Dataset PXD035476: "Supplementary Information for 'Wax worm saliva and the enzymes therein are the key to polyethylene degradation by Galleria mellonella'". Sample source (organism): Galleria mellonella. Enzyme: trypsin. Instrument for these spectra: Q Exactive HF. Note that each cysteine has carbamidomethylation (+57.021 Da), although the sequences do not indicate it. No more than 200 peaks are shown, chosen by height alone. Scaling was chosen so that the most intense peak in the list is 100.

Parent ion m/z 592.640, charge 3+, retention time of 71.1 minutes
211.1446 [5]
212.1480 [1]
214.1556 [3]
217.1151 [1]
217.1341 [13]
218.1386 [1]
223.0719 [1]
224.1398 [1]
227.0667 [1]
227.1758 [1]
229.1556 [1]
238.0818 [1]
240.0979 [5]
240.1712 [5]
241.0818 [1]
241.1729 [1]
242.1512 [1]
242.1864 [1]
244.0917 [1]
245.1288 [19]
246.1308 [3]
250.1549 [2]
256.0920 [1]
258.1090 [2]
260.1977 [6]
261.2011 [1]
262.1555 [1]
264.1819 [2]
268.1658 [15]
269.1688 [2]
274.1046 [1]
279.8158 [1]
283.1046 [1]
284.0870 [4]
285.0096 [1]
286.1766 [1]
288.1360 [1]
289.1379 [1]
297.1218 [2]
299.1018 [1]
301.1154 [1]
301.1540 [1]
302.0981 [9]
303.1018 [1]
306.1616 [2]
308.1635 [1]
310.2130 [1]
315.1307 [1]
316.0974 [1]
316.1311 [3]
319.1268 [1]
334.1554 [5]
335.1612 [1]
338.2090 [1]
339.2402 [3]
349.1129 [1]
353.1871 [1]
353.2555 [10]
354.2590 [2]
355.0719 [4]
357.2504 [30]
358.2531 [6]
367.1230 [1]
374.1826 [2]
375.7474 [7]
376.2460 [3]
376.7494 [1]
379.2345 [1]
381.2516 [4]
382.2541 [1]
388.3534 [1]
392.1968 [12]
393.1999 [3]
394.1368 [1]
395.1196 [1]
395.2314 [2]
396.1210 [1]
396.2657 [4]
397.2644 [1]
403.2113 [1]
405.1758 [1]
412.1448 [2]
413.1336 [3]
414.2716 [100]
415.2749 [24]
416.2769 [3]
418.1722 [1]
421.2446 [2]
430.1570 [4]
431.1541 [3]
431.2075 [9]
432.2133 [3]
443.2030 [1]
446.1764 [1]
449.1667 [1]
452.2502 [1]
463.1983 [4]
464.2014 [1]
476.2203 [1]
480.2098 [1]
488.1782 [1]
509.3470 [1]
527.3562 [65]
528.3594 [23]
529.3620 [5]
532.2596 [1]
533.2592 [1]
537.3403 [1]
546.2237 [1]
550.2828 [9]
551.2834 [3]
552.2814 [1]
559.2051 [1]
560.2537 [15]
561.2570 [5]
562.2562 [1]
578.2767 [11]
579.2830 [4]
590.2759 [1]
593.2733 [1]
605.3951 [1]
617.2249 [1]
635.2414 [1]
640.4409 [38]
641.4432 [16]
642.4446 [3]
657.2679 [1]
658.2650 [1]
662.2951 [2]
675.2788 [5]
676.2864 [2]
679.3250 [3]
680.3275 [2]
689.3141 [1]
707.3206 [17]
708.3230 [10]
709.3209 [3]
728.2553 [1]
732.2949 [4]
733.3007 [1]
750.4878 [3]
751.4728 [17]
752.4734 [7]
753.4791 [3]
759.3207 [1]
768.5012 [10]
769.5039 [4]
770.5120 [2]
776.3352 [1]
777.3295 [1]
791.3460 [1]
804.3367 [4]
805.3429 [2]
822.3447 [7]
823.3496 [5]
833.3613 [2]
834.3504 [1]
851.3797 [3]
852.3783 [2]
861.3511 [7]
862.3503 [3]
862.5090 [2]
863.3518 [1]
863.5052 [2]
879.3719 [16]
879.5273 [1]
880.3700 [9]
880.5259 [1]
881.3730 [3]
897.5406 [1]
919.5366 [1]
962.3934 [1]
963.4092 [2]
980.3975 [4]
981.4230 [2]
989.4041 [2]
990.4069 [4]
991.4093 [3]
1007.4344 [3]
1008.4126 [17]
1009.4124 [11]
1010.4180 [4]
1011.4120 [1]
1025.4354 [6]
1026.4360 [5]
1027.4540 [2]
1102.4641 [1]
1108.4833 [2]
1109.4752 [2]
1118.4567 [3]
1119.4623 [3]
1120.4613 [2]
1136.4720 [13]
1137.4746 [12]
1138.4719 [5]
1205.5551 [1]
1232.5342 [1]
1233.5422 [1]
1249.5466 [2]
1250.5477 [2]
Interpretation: FPFWEN[Deamidated]GEQLIGPLK
Probability correct: 98%
Mods: deamidation on N6
Formula: C86H122N18O23
Theoretical neutral mass: 1774.8930 Da
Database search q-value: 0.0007
Protein's organism: Galleria mellonella
Observed mass: 1774.898 Da
Interpreted peaks: 211.1446 -> int PL; 212.1480 -> int PL isotope; 214.1556 -> int QL-CO; 217.1341 -> a2; 218.1386 -> a2 isotope; 227.1758 -> int LI; 240.0979 -> int EQ-H2O; 242.1512 -> int QL; 242.1864 -> y2-H2O; 245.1288 -> b2; 246.1308 -> b2 isotope; 258.1090 -> int EQ; 260.1977 -> y2; 261.2011 -> y2 isotope; 264.1819 -> y5++; 268.1658 -> int IGP; 269.1688 -> int IGP isotope; 284.0870 -> int EN[Deamidated]G-H2O; 288.1360 -> int WE-CO; 297.1218 -> int GEQ-H2O; 302.0981 -> int EN[Deamidated]G; 303.1018 -> int EN[Deamidated]G isotope; 306.1616 -> int FW-CO; 315.1307 -> int GEQ; 316.1311 -> int WE; 334.1554 -> int FW; 335.1612 -> int FW isotope; 339.2402 -> y3-H2O; 357.2504 -> y3; 358.2531 -> y3 isotope; 381.2516 -> int LIGP; 382.2541 -> int LIGP isotope; 392.1968 -> b3; 393.1999 -> b3 isotope; 414.2716 -> y4; 415.2749 -> y4 isotope; 416.2769 -> y4 2nd isotope; 430.1570 -> int N[Deamidated]GEQ; 431.1541 -> int WEN[Deamidated]; 431.2075 -> int PFW; 432.2133 -> int PFW isotope; 463.1983 -> int FWE; 464.2014 -> int FWE isotope; 488.1782 -> int WEN[Deamidated]G; 527.3562 -> y5; 528.3594 -> y5 isotope; 529.3620 -> y5 2nd isotope; 550.2828 -> a4; 551.2834 -> a4 isotope; 552.2814 -> a4 2nd isotope; 560.2537 -> int PFWE; 561.2570 -> int PFWE isotope; 562.2562 -> int PFWE 2nd isotope; 578.2767 -> b4; 579.2830 -> b4 isotope; 640.4409 -> y6; 641.4432 -> y6 isotope; 642.4446 -> y6 2nd isotope; 675.2788 -> int PFWEN[Deamidated]; 676.2864 -> int PFWEN[Deamidated] isotope; 679.3250 -> a5; 680.3275 -> a5 isotope; 689.3141 -> b5-H2O; 707.3206 -> b5; 708.3230 -> b5 isotope; 709.3209 -> b5 2nd isotope; 751.4728 -> y7-NH3; 752.4734 -> y7-NH3 isotope; 753.4791 -> y7-NH3 2nd isotope; 768.5012 -> y7; 769.5039 -> y7 isotope; 770.5120 -> y7 2nd isotope; 804.3367 -> b6-H2O; 805.3429 -> b6-H2O isotope; 822.3447 -> b6; 823.3496 -> b6 isotope; 851.3797 -> a7; 852.3783 -> a7 isotope; 861.3511 -> b7-H2O; 862.3503 -> b7-H2O isotope; 863.3518 -> b7-H2O 2nd isotope; 879.3719 -> b7; 879.5273 -> y8-H2O; 880.3700 -> b7 isotope; 880.5259 -> y8-H2O isotope; 881.3730 -> b7 2nd isotope; 897.5406 -> y8; 990.4069 -> b8-H2O; 991.4093 -> b8-H2O isotope; 1008.4126 -> b8; 1009.4124 -> b8 isotope; 1010.4180 -> b8 2nd isotope; 1108.4833 -> a9; 1118.4567 -> b9-H2O; 1119.4623 -> b9-H2O isotope; 1120.4613 -> b9-H2O 2nd isotope; 1136.4720 -> b9; 1137.4746 -> b9 isotope; 1138.4719 -> b9 2nd isotope; 1232.5342 -> b10-NH3; 1233.5422 -> b10-NH3 isotope; 1249.5466 -> b10; 1250.5477 -> b10 isotope